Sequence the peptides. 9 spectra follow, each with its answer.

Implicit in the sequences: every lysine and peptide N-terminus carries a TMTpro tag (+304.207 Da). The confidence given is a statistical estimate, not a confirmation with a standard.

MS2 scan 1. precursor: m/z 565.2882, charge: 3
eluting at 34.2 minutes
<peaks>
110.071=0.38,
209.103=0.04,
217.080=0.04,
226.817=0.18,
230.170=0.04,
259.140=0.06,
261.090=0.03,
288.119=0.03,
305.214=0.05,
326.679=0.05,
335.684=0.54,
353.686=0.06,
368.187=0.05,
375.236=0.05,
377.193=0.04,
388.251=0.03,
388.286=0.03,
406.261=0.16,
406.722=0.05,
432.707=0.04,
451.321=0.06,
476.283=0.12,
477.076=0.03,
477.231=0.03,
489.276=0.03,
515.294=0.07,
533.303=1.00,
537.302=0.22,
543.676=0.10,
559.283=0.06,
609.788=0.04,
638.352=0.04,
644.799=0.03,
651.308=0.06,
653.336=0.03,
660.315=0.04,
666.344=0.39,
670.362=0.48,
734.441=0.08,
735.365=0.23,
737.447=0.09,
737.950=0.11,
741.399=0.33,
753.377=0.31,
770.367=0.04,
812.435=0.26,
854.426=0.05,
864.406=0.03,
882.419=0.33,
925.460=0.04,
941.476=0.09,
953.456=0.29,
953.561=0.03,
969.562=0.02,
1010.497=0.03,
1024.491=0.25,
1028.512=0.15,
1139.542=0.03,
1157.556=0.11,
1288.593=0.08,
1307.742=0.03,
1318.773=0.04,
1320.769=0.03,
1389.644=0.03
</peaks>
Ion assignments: 533.303 -> y_5, 335.684 -> y_6 2+, 670.362 -> y_6, 666.344 -> b_3, 110.071 -> imm(H), 741.399 -> y_7, 882.419 -> b_5, 753.377 -> b_4, 953.456 -> b_6, 812.435 -> y_8, 1024.491 -> b_7, 735.365 -> b_4-H2O, 537.302 -> b_2, 406.261 -> b_1, 1028.512 -> y_10, 476.283 -> y_4, 1157.556 -> y_11, 941.476 -> y_9, 1288.593 -> y_12, 515.294 -> y_5-H2O, 559.283 -> parent-H2O 3+, 259.140 -> y_2-NH3, 651.308 -> b_10-H2O 2+, 854.426 -> a_5, 326.679 -> y_6-H2O 2+, 305.214 -> tag ion, 375.236 -> y_3, 406.722 -> y_8 2+, 209.103 -> int AH, 925.460 -> a_6, 638.352 -> a_3, 660.315 -> b_10 2+, 217.080 -> int ES, 609.788 -> b_9 2+, 864.406 -> b_5-H2O, 653.336 -> y_6-NH3, 1010.497 -> y_10-H2O, 1139.542 -> y_11-H2O, 644.799 -> y_12 2+, 288.119 -> int SEA, 261.090 -> int ME
Candidates: {"TMESEAAHGTVTR": 0.99}

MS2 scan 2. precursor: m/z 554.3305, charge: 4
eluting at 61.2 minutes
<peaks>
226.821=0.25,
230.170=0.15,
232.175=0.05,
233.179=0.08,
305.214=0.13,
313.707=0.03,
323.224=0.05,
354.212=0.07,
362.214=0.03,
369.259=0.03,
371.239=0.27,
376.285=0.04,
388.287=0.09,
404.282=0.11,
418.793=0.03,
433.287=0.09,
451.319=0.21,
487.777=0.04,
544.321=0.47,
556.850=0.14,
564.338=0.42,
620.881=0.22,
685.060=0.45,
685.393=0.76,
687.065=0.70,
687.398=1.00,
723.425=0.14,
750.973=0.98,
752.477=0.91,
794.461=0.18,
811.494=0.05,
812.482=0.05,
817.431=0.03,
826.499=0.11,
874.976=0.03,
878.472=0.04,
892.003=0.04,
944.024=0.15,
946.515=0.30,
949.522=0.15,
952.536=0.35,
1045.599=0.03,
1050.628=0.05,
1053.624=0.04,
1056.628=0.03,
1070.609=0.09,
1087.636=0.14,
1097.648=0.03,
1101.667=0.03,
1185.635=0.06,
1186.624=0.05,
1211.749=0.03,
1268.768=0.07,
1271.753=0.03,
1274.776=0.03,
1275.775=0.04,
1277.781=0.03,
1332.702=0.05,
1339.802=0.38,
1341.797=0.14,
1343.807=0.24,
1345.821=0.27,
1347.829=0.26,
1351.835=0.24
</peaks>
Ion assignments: 544.321 -> y_9 2+, 564.338 -> b_4 2+, 371.239 -> y_3, 620.881 -> b_5 2+, 794.461 -> y_7-NH3, 723.425 -> y_6-NH3, 1087.636 -> y_9, 305.214 -> tag ion, 1070.609 -> y_9-NH3, 433.287 -> b_2 2+, 354.212 -> y_3-NH3, 1185.635 -> y_10-NH3, 811.494 -> y_7, 1332.702 -> y_11-NH3, 487.777 -> y_8 2+, 313.707 -> y_5 2+, 362.214 -> y_6-NH3 2+
Candidates: {"QKFDLYANVRPVR": 0.99}

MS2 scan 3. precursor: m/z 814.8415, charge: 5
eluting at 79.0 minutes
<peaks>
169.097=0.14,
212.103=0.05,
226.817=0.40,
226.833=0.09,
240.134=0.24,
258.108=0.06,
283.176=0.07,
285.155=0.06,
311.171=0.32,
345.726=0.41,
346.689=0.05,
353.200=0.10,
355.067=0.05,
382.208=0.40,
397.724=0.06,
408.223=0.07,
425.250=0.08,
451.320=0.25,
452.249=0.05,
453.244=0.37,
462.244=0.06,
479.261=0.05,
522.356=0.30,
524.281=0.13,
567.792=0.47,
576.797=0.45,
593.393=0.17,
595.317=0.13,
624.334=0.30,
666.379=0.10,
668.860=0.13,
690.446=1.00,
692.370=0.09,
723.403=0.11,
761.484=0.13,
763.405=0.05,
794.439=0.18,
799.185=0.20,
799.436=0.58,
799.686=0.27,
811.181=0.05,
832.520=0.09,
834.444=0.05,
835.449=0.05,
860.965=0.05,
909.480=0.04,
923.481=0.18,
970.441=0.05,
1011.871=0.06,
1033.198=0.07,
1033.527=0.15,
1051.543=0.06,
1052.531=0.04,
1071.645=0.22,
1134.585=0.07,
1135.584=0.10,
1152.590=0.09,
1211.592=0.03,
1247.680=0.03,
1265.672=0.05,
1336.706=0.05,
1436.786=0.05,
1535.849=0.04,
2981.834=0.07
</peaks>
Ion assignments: 690.446 -> y_4, 345.726 -> y_4 2+, 382.208 -> int PAAAA, 453.244 -> int PAAAAA, 311.171 -> int AAAP, 522.356 -> y_2, 451.320 -> y_1, 240.134 -> int AAP, 1071.645 -> y_9, 923.481 -> b_6, 794.439 -> b_5, 593.393 -> y_3, 1033.527 -> b_7-H2O, 761.484 -> y_5, 723.403 -> b_4, 666.379 -> b_3, 1135.584 -> b_8-H2O 13C, 1152.590 -> b_8, 832.520 -> y_6, 1134.585 -> b_8-H2O, 258.108 -> int GAE, 1051.543 -> b_7, 285.155 -> int VNA, 1265.672 -> b_9, 452.249 -> b_1, 1336.706 -> b_10, 479.261 -> int PAAAAP
Candidates: {"M[Oxidation]ITGAEQTIAVVNAQEEEVAAAPAAAAAPAAAAPAAK": 0.90}

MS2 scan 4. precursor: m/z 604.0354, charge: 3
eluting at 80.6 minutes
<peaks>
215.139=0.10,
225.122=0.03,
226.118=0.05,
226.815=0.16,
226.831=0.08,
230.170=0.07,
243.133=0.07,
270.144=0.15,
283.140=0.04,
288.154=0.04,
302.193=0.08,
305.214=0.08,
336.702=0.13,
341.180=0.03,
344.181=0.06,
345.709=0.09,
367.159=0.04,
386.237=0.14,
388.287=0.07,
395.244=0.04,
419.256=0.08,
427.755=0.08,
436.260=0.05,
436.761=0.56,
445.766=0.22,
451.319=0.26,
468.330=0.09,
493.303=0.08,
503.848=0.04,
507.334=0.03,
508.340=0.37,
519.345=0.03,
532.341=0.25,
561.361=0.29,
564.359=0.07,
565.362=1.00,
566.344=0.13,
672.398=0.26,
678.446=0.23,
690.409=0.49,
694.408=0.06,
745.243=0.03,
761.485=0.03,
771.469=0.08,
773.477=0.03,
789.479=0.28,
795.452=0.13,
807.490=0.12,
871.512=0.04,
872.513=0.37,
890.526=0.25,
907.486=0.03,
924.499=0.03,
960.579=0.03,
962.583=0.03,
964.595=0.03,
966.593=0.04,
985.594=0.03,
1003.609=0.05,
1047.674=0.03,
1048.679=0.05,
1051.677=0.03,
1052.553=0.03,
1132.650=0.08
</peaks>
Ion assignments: 565.362 -> y_3, 690.409 -> b_4, 872.513 -> b_6-H2O, 508.340 -> y_2, 789.479 -> b_5, 672.398 -> b_4-H2O, 451.319 -> y_1, 532.341 -> b_2, 890.526 -> b_6, 678.446 -> y_4, 270.144 -> int SVT-H2O, 807.490 -> y_5, 215.139 -> int TL, 419.256 -> b_1, 1132.650 -> b_8, 771.469 -> b_5-H2O, 305.214 -> tag ion, 243.133 -> int LE, 344.181 -> int TLE, 1003.609 -> b_7, 288.154 -> int SVT, 395.244 -> y_5-H2O 2+, 985.594 -> b_7-H2O, 225.122 -> int LE-H2O, 761.485 -> a_5
Candidates: {"NLASVTLELGGK": 0.99}

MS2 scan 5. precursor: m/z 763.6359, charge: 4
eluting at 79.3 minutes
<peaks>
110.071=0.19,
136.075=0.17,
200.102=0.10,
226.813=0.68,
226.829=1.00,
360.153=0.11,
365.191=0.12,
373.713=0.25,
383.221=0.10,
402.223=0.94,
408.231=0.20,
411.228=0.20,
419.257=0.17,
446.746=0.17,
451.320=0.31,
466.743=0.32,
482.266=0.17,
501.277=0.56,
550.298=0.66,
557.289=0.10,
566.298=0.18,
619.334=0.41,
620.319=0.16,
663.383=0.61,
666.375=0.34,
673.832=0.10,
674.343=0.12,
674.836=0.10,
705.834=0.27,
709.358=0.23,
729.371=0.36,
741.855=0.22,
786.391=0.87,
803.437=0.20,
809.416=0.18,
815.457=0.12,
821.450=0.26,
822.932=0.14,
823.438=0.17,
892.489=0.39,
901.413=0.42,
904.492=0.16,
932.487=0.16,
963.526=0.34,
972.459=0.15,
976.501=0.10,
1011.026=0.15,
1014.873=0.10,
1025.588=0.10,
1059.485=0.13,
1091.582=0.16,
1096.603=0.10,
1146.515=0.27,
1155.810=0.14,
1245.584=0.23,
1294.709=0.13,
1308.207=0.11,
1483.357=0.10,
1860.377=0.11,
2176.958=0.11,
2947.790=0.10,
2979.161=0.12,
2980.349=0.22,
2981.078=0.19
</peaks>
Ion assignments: 786.391 -> y_7, 550.298 -> b_2, 663.383 -> b_3, 501.277 -> y_4, 901.413 -> y_8, 892.489 -> b_6, 729.371 -> y_6, 963.526 -> b_7, 1146.515 -> y_11, 821.450 -> b_5, 1245.584 -> y_12, 803.437 -> b_5-H2O, 419.257 -> b_1, 1091.582 -> b_8, 972.459 -> y_9, 1059.485 -> y_10, 365.191 -> y_6 2+, 200.102 -> int GAA
Candidates: {"NMITGAAQM[Oxidation]DGAILVVSSADGPMPQTR": 0.99}

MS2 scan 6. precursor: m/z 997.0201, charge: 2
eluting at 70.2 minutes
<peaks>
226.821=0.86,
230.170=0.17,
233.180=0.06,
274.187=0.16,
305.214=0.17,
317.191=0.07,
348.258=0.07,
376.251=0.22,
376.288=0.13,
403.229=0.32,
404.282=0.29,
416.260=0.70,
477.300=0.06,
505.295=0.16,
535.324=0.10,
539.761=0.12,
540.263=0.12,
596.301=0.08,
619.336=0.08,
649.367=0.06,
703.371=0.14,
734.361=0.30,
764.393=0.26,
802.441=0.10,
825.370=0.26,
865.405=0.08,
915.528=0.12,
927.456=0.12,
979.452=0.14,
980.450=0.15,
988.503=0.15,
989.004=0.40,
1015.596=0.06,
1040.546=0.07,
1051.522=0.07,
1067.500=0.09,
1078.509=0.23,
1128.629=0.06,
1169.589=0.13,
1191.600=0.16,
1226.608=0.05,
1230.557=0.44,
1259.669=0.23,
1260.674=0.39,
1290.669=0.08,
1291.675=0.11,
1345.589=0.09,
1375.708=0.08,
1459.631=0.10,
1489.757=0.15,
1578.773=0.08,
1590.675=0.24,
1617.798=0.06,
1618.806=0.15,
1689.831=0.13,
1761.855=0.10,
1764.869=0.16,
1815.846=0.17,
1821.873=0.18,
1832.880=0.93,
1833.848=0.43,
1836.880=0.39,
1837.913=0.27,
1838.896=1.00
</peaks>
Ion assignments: 416.260 -> y_4, 734.361 -> b_4, 1078.509 -> b_7, 1259.669 -> y_12, 376.251 -> b_1, 305.214 -> tag ion, 505.295 -> b_2, 1191.600 -> b_8, 988.503 -> parent-NH3 2+, 980.450 -> b_6 13C, 979.452 -> b_6, 703.371 -> y_7, 915.528 -> y_9, 1291.675 -> b_9 13C, 802.441 -> y_8, 865.405 -> b_5, 1290.669 -> b_9, 619.336 -> b_3, 348.258 -> a_1, 317.191 -> y_3, 1128.629 -> y_11, 477.300 -> a_2, 1617.798 -> y_15
Candidates: {"AENDMNVLVATDVAAR": 0.99}
Probable second peptide in the scan: VMNDYLEGSYDEVR, charge 2, m/z 997.48; its peaks: 274.187 -> y_2, 403.229 -> y_3, 535.324 -> b_2, 649.367 -> b_3, 764.393 -> b_4, 825.370 -> y_7, 927.456 -> b_5, 1040.546 -> b_6, 1067.500 -> y_9, 1169.589 -> b_7, 1226.608 -> b_8, 1230.557 -> y_10, 1345.589 -> y_11, 1459.631 -> y_12, 1590.675 -> y_13

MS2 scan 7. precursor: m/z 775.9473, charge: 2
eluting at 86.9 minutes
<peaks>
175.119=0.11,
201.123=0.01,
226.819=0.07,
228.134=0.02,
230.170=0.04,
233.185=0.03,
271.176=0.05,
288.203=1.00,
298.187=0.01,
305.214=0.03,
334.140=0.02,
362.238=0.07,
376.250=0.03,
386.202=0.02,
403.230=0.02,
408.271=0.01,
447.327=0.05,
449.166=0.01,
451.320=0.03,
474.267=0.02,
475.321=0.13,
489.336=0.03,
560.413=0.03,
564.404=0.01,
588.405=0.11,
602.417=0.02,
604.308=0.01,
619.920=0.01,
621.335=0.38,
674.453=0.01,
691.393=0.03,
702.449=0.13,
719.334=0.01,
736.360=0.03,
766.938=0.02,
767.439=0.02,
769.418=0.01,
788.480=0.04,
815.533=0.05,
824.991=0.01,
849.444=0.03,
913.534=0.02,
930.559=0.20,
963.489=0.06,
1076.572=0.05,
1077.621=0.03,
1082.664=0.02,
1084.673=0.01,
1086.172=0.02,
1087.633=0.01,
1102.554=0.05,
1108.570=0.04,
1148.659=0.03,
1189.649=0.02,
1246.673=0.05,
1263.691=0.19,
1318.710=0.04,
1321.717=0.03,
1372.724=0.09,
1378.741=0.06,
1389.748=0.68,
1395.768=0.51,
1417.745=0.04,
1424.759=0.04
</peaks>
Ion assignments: 288.203 -> y_2, 621.335 -> y_5, 930.559 -> b_6, 1263.691 -> b_9, 475.321 -> b_2, 702.449 -> b_4, 588.405 -> b_3, 175.119 -> y_1, 362.238 -> b_1, 963.489 -> y_8, 271.176 -> y_2-NH3, 815.533 -> b_5, 1076.572 -> y_9, 447.327 -> a_2, 1246.673 -> b_9-NH3, 305.214 -> tag ion, 736.360 -> y_6, 560.413 -> a_3, 1077.621 -> b_7, 1148.659 -> b_8, 849.444 -> y_7, 334.140 -> int DFA, 1189.649 -> y_10, 767.439 -> parent-NH3 2+, 386.202 -> y_3-NH3, 403.230 -> y_3, 766.938 -> parent-H2O 2+, 913.534 -> b_6-NH3, 474.267 -> y_4, 228.134 -> int IN, 449.166 -> int DFAD, 719.334 -> y_6-NH3, 604.308 -> y_5-NH3, 674.453 -> a_4
Candidates: {"GLINLDFADIR": 0.99}

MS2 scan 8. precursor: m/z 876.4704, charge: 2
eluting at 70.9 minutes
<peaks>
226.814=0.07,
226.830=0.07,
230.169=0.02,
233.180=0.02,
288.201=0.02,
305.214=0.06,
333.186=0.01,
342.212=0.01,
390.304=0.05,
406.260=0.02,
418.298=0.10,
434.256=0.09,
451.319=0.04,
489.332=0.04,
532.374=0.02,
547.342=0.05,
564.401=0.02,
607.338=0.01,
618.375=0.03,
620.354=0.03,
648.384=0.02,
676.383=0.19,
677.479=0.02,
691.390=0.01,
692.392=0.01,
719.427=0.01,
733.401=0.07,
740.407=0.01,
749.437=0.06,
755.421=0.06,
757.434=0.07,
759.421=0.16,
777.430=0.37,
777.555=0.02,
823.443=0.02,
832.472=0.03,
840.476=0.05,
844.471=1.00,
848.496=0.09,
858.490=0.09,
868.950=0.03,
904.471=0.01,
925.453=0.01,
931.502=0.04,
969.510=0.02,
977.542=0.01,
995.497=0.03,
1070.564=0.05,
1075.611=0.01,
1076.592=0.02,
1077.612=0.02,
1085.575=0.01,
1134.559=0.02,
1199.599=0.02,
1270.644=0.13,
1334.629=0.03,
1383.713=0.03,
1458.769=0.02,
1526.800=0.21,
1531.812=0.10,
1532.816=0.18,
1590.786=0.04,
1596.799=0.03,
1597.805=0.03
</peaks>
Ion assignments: 844.471 -> parent-CH4SO 2+, 1270.644 -> y_12-CH4SO, 418.298 -> b_1, 757.434 -> y_7, 305.214 -> tag ion, 390.304 -> a_1, 840.476 -> y_8-CH4SO, 1070.564 -> y_10-CH4SO, 489.332 -> b_2, 931.502 -> b_6-CH4SO, 995.497 -> b_6, 618.375 -> b_3, 1334.629 -> y_12, 1199.599 -> y_11-CH4SO, 969.510 -> y_9-CH4SO, 1134.559 -> y_10, 288.201 -> y_2, 342.212 -> y_3-NH3, 1085.575 -> b_8-CH4SO, 904.471 -> y_8, 740.407 -> y_7-NH3, 719.427 -> b_4
Candidates: {"IAETEM[Oxidation]PGLMALR": 0.90}

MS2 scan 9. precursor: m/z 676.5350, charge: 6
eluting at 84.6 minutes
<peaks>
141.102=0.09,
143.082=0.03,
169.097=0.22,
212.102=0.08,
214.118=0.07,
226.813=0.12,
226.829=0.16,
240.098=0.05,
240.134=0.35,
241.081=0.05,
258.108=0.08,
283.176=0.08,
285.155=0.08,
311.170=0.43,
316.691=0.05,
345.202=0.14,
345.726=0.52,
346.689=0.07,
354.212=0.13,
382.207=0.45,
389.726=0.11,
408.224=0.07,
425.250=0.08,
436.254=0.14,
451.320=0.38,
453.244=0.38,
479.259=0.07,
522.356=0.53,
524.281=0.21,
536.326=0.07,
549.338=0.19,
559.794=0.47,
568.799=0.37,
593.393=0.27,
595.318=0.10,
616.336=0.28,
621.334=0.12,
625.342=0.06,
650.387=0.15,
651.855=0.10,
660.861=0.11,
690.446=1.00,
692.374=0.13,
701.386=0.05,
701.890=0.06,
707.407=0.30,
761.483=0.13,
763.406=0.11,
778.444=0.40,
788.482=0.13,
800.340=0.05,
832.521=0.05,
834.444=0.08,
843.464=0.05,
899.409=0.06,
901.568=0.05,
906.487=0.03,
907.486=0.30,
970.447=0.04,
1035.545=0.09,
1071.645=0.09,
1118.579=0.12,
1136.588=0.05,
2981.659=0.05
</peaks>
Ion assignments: 690.446 -> y_4, 522.356 -> y_2, 345.726 -> y_4 2+, 382.207 -> int PAAAA, 311.170 -> int AAAP, 778.444 -> b_5, 451.320 -> y_1, 453.244 -> int PAAAAA, 240.134 -> int AAP, 907.486 -> b_6, 707.407 -> b_4, 593.393 -> y_3, 169.097 -> int AP, 549.338 -> b_2, 650.387 -> b_3, 436.254 -> b_1, 761.483 -> y_5, 1118.579 -> b_8-H2O, 141.102 -> int AP-CO, 1071.645 -> y_9, 1035.545 -> b_7, 258.108 -> int EQ, 285.155 -> int VNA, 536.326 -> y_9 2+, 214.118 -> int VN, 479.259 -> int PAAAAP, 1136.588 -> b_8, 240.098 -> int EQ-H2O, 832.521 -> y_6, 143.082 -> int AA
Candidates: {"MITGAEQTIAVVNAQEEEVAAAPAAAAAPAAAAPAAK": 0.90}

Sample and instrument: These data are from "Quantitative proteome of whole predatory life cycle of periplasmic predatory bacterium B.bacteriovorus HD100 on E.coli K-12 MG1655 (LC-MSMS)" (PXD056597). The sample material stems from Bdellovibrio bacteriovorus HD100. Cleavage enzyme: trypsin. Run on Orbitrap Fusion Lumos.